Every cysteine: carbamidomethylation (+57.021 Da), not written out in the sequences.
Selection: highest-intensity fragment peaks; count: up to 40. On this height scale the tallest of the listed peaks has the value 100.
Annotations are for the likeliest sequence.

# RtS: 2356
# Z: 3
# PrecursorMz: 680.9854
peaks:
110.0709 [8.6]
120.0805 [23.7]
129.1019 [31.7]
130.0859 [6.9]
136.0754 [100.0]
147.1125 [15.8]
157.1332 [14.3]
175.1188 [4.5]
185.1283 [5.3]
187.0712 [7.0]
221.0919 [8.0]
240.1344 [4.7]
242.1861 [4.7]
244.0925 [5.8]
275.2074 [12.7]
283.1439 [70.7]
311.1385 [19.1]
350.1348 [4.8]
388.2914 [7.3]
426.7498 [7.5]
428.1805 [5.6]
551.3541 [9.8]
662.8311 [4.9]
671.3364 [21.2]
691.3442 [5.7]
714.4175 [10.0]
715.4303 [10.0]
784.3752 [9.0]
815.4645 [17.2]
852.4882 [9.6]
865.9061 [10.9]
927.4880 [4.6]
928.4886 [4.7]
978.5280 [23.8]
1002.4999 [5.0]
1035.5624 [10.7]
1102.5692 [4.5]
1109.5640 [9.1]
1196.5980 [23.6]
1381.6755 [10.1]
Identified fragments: 147.1125 -> y1 +K | 275.2074 -> y2 +K | 388.2914 -> y3 +L | 551.3541 -> y4 +Y | 714.4175 -> y5 +Y | 815.4645 -> y6 +T | 978.5280 -> y7 +Y | 1109.5640 -> y8 +M | 1196.5980 -> y9 +S | 662.8311 -> y10 2+ +Q | 1381.6755 -> y11 +G | 691.3442 -> y11 2+ | 784.3752 -> y13 2+ +GE | 865.9061 -> y14 2+ +Y | 311.1385 -> b2 +YF | 129.1019 -> y1-H2O | 130.0859 -> y1-NH3 | 283.1439 -> a2 | 187.0712 -> internal GE | 221.0919 -> internal YG | 242.1861 -> internal LK | 244.0925 -> internal GEG | 350.1348 -> internal YGE | 428.1805 -> internal YTY | 120.0805 -> imm. F | 136.0754 -> imm. Y
Candidate peptides:
#1 YFYGEGQSMYTYYLKK (prob. 99%)
Modifications: none; Molecular formula: C98H133N19O27S; Precursor error: +0.2 ppm; Cleavages seen: 13 of 15; Precursor neutral mass: 2039.934 Da

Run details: The sample was taken from Prevotella intermedia ATCC 25611 = DSM 20706. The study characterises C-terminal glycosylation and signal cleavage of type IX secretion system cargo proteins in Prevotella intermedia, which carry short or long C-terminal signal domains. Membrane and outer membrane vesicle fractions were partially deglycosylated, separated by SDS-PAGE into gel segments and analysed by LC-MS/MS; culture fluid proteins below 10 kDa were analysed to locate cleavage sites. Recorded for this sample: strain: ATCC 25611; medium: brain-heart infusion and tryptic soy broth with hemin, vitamin K and cysteine; time: 24 h growth. Proteins were digested with trypsin. The peptides were measured on Orbitrap Fusion Lumos.